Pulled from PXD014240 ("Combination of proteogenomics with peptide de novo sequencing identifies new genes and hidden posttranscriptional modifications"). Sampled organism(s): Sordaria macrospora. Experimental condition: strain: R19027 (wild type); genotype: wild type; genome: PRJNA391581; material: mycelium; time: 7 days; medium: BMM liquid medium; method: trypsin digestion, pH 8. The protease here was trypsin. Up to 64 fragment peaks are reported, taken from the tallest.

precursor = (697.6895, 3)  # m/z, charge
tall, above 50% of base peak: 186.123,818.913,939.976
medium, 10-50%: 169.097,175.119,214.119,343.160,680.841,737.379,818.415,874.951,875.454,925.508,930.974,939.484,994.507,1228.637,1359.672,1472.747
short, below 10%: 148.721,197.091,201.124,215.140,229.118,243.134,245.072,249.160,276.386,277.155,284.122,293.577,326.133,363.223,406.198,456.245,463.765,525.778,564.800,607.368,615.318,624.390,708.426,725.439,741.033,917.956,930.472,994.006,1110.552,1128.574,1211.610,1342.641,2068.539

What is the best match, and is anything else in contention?
1) NVELYIMTSDAETPPVRR - very high, 99%

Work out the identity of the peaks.
186.123 (a2), 1472.747 (y13), 925.508 (y8), 214.119 (b2), 1359.672 (y12), 343.160 (b3), 818.415 (y14++), 1228.637 (y11), 930.974 (y16-NH3++), 939.484 (y16++), 874.951 (y15++), 175.119 (y1), 197.091 (b2-NH3), 607.368 (y5-NH3), 725.439 (y6), 277.155 (internal LY), 1211.610 (y11-NH3), 249.160 (internal LY-CO), 456.245 (b4), 624.390 (y5), 326.133 (b3-NH3), 1110.552 (y10-NH3), 229.118 (internal VE), 406.198 (internal ELY), 930.472 (y16-H2O++), 1342.641 (y12-NH3), 215.140 (internal EL-CO), 708.426 (y6-NH3), 363.223 (y6++), 243.134 (internal EL), 201.124 (internal VE-CO)

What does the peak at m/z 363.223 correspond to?
Identity of m/z 363.223: y6++ - the last 6 residues (TPPVRR), charge 2+.

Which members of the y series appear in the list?
y1, y5, y6, y8, y11, y12, y13, y14, y15 and y16.

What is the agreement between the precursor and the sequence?
The calculated m/z comes out at 697.6895, for an error of 0.0 ppm.